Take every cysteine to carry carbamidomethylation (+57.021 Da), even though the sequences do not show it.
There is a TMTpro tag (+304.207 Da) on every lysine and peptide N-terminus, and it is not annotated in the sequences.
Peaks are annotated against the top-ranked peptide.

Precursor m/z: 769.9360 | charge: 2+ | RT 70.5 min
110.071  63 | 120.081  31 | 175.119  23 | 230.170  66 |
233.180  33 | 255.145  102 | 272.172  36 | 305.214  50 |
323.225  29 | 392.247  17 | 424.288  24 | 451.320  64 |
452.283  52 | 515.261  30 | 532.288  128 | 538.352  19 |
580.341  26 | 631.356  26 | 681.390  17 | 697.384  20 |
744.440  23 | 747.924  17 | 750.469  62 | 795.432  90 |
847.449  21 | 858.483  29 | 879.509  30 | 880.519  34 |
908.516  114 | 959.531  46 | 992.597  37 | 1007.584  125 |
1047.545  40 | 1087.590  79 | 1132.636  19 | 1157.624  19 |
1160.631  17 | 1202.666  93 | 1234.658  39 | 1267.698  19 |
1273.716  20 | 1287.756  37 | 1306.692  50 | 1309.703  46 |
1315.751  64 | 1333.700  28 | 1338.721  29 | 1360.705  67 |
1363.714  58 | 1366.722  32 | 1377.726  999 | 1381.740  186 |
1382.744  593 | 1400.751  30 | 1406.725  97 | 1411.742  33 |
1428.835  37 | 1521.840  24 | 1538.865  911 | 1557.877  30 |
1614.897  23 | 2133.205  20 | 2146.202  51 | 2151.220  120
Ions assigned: {"y1+": 175.119, "y2+": 272.172, "y4+": 532.288, "y5+": 631.356, "y6+": 744.440, "y7+": 858.483, "y8+": 959.531, "y9+": 1087.590, "b1+": 452.283, "b2+": 580.341, "b3+": 681.390, "b4+": 795.432, "b5+": 908.516, "b6+": 1007.584, "b8+": 1267.698, "y2-NH3+": 255.145, "y4-NH3+": 515.261, "a1+": 424.288, "a5+": 880.519, "parent+": 1538.865, "Imm-F": 120.081, "cleaved tag": 305.214}
Assignment: FQTNLVPYPR
ID confidence: 0.99
Close rivals: none
Calculated monoisotopic mass: 1537.8578 Da | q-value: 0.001

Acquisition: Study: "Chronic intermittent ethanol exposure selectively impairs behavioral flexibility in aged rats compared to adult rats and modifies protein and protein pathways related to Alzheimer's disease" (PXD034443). Organism(s): Rattus norvegicus. Sample details: material: hippocampus; time: young adult (8 weeks old at start); tmt mix: ethanol gavage and water gavage rats; fraction: 14. Digestion of the proteins employed trypsin. Spectra were acquired on Q Exactive HF.